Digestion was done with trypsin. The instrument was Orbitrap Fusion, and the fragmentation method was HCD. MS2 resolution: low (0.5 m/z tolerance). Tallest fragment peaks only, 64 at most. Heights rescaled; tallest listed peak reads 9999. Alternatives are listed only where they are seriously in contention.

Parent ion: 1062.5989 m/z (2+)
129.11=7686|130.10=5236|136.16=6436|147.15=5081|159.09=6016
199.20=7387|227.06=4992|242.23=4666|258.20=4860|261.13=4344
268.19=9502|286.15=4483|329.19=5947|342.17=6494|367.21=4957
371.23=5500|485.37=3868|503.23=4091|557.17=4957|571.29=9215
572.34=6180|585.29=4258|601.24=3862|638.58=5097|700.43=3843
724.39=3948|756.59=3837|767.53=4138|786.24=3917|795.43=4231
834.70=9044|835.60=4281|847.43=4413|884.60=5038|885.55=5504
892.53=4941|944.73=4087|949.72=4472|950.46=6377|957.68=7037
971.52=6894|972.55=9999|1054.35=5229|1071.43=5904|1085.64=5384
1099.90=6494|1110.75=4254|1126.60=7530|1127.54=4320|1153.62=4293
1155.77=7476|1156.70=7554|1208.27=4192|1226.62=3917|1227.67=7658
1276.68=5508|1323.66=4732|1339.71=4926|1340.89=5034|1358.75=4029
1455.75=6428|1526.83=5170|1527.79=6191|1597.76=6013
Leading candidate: LLDNAAADLAAISGQ[Deamidated]KPLITK (prob. 30%)
Ion assignments: 147.15 y1, 571.29 y5, 885.55 y8, 972.55 y9, 1085.64 y10, 1156.70 y11, 1227.67 y12, 1340.89 y13, 1455.75 y14, 1526.83 y15, 1597.76 y16, 949.72 y19++, 227.06 b2, 342.17 b3, 129.11 y1-H2O, 950.46 b10-H2O, 199.20 a2